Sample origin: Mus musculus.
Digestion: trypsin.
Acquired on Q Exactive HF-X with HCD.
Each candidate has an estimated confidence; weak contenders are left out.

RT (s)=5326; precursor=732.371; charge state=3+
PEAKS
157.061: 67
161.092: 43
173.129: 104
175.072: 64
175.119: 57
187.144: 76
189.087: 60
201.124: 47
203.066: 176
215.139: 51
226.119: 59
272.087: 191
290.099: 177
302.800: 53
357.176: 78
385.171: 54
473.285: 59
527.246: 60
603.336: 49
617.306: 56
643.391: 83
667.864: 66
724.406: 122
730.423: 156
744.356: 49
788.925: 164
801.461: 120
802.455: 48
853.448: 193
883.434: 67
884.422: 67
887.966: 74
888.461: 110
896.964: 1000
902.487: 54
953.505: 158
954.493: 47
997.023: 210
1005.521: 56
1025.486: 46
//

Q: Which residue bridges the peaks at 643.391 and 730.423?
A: Gap 87.032: serine (S), residue mass 87.032.

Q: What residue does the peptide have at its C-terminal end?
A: It is arginine (R).

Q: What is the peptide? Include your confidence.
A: SDSISEELERFTASGIANLR (99%)

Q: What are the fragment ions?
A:
173.13  int SI-28
175.07  a2
175.12  y1
201.12  int SI
203.07  b2
272.09  b3-18
290.10  b3
385.17  b4-18
473.29  y4
603.34  y11(2+)
643.39  y6
667.86  y12(2+)
724.41  y13(2+)
730.42  y7
788.93  y14(2+)
801.46  y8
853.45  y15(2+)
887.97  y16-18(2+)
888.46  y16-18(2+)+i
896.96  y16(2+)
953.51  y17(2+)
997.02  y18(2+)

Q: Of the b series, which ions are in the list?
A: b2 and b3.